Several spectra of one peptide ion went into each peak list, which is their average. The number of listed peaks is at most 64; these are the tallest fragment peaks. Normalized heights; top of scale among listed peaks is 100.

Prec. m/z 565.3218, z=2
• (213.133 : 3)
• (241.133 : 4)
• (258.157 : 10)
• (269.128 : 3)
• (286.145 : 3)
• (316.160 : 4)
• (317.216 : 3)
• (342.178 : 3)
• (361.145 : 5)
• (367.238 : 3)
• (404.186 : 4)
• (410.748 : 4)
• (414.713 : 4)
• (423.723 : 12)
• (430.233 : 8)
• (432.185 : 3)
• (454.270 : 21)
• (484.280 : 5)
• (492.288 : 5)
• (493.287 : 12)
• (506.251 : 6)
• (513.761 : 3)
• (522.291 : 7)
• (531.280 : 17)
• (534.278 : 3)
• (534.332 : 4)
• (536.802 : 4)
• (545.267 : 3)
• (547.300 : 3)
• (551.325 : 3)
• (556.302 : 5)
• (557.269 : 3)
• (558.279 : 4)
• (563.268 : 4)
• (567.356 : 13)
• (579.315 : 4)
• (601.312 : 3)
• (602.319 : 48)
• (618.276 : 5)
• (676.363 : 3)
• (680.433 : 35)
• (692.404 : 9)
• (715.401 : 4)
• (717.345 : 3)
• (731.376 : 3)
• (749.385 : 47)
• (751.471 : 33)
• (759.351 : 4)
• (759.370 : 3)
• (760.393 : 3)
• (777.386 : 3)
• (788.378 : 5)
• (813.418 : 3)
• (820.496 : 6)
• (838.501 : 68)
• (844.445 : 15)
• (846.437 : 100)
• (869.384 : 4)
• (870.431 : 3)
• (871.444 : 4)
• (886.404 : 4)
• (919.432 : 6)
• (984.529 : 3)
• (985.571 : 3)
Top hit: GSFSALLHGIK (99%)
Mods: none | Molecular formula: C52H84N14O14 | Calculated monoisotopic mass: 1128.6291 Da | Order not shown by the fragments: I10-K11
Ion assignments:
• (213.133 : 3) n/a
• (241.133 : 4) n/a
• (258.157 : 10) n/a
• (269.128 : 3) n/a
• (286.145 : 3) n/a
• (316.160 : 4) n/a
• (317.216 : 3) y3
• (342.178 : 3) n/a
• (361.145 : 5) b4-H2O
• (367.238 : 3) n/a
• (404.186 : 4) n/a
• (410.748 : 4) y8-H2O++
• (414.713 : 4) n/a
• (423.723 : 12) n/a
• (430.233 : 8) n/a
• (432.185 : 3) b5-H2O
• (454.270 : 21) y4
• (484.280 : 5) y9-H2O++
• (492.288 : 5) n/a
• (493.287 : 12) y9++
• (506.251 : 6) n/a
• (513.761 : 3) n/a
• (522.291 : 7) n/a
• (531.280 : 17) n/a
• (534.278 : 3) n/a
• (534.332 : 4) n/a
• (536.802 : 4) y10++
• (545.267 : 3) b6-H2O
• (547.300 : 3) n/a
• (551.325 : 3) n/a
• (556.302 : 5) prec-H2O++
• (557.269 : 3) n/a
• (558.279 : 4) n/a
• (563.268 : 4) b6
• (567.356 : 13) y5
• (579.315 : 4) n/a
• (601.312 : 3) n/a
• (602.319 : 48) n/a
• (618.276 : 5) n/a
• (676.363 : 3) b7
• (680.433 : 35) y6
• (692.404 : 9) n/a
• (715.401 : 4) n/a
• (717.345 : 3) n/a
• (731.376 : 3) n/a
• (749.385 : 47) n/a
• (751.471 : 33) y7
• (759.351 : 4) n/a
• (759.370 : 3) n/a
• (760.393 : 3) n/a
• (777.386 : 3) n/a
• (788.378 : 5) n/a
• (813.418 : 3) b8
• (820.496 : 6) y8-H2O
• (838.501 : 68) y8
• (844.445 : 15) n/a
• (846.437 : 100) n/a
• (869.384 : 4) n/a
• (870.431 : 3) b9
• (871.444 : 4) b9 iso1
• (886.404 : 4) n/a
• (919.432 : 6) n/a
• (984.529 : 3) n/a
• (985.571 : 3) y9

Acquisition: Sample organism: Zea mays. Fragmentation method: CID.